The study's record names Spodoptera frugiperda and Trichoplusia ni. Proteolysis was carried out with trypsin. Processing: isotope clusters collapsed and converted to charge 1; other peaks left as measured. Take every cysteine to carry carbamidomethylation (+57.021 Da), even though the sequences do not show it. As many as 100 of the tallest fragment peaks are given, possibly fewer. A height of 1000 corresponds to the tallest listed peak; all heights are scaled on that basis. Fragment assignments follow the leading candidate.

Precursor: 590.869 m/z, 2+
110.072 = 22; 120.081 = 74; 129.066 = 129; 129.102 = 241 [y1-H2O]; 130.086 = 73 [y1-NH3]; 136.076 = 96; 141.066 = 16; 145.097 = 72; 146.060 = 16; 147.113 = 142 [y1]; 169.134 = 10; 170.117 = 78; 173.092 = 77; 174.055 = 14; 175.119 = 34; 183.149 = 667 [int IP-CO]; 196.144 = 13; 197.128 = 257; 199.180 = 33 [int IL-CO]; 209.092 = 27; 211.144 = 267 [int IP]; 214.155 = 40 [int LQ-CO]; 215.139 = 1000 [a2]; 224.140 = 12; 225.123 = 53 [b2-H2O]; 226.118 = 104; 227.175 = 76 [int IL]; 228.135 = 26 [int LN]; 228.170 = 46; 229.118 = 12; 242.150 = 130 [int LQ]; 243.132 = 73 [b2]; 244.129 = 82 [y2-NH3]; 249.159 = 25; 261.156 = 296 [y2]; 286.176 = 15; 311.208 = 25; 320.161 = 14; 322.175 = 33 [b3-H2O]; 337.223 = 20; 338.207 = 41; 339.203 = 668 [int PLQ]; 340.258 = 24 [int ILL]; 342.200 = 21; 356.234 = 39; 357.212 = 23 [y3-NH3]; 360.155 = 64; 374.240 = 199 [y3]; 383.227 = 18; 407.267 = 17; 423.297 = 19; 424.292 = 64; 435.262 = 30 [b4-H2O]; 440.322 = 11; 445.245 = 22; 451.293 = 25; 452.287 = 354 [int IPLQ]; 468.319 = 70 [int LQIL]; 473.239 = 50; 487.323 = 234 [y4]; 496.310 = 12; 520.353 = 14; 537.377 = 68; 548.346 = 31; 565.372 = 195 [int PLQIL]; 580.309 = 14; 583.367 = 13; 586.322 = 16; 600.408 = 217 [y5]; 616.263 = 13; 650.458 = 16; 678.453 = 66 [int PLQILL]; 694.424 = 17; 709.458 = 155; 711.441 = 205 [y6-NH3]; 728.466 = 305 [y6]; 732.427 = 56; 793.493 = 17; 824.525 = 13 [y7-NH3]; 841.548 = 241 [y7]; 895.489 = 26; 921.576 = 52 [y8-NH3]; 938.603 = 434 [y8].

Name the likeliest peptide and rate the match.
* EIPLQILLNK: 0.99

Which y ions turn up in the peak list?
y1, y2, y3, y4, y5, y6, y7 and y8.